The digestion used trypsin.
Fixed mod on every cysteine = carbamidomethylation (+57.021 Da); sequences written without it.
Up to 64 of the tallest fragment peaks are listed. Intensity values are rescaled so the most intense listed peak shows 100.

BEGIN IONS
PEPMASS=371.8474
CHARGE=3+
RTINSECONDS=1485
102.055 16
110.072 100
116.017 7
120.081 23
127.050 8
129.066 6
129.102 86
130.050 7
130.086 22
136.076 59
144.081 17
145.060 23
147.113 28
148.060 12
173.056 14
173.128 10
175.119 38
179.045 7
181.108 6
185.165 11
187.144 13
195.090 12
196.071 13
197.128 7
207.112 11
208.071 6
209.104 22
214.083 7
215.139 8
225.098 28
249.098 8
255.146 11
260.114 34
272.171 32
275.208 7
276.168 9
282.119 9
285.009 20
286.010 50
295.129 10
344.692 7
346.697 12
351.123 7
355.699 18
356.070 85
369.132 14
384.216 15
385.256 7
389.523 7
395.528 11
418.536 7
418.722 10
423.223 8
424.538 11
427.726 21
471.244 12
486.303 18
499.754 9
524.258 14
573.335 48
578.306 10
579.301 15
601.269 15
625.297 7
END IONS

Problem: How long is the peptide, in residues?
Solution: It contains 11 residues.

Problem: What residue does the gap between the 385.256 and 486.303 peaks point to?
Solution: The gap equals 101.047 and corresponds to threonine (T), which has a residue mass of 101.048.

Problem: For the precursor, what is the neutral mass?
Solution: 1112.520 Da, which is the difference m/z − 1.00728 multiplied by 3.

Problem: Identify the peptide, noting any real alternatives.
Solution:
* DGSSGHSTLPR (99%)

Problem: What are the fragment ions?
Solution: 110.07 (Imm-H), 145.06 (a2), 173.06 (b2), 175.12 (y1), 255.15 (y2-NH3), 272.17 (y2), 282.12 (internal-SGH), 346.70 (y6-H2O²⁺), 355.70 (y6²⁺), 385.26 (y3), 418.72 (y8-H2O²⁺), 427.73 (y8²⁺), 471.24 (y9²⁺), 486.30 (y4), 499.75 (y10²⁺), 573.34 (y5)